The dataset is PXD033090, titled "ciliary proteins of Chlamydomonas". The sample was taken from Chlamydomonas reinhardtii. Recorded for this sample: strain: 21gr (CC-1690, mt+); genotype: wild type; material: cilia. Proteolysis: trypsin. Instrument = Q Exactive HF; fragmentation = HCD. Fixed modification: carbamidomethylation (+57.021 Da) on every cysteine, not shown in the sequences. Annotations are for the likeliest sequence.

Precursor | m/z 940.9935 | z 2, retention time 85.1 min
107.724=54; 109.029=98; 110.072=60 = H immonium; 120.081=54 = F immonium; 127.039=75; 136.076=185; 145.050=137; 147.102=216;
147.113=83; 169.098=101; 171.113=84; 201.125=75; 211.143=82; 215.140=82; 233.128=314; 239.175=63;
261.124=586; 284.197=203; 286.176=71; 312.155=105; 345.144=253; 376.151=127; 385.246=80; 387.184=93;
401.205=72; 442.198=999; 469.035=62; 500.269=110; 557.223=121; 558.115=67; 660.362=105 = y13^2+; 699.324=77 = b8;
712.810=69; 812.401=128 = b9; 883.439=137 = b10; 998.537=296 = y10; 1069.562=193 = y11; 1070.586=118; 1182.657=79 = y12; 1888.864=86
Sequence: GGASAFAHLAPQQVASGGVR, probability 60%